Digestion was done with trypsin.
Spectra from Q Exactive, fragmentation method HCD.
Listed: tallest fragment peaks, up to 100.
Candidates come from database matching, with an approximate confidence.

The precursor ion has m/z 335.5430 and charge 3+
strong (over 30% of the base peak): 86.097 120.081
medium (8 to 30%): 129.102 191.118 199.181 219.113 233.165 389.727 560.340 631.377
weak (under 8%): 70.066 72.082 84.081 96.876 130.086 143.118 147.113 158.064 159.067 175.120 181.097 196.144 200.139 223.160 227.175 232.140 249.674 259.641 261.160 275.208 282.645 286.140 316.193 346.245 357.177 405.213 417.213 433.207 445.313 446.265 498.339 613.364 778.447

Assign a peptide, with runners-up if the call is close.
  LLFADVAKK | 99%

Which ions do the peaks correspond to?
72.082 → Imm-V
84.081 → Imm-K-NH3
86.097 → Imm-L/I
120.081 → Imm-F
129.102 → y1-H2O
130.086 → y1-NH3
147.113 → y1
191.118 → internal FA-CO
199.181 → a2
200.139 → internal AK
219.113 → internal FA
223.160 → y4 2+
227.175 → b2
233.165 → internal LF-CO
261.160 → internal LF
275.208 → y2
286.140 → internal ADV
316.193 → y6 2+
346.245 → y3
357.177 → internal ADVA
389.727 → y7 2+
433.207 → internal FADV
445.313 → y4
446.265 → y8 2+
560.340 → y5
613.364 → y6-H2O
631.377 → y6
778.447 → y7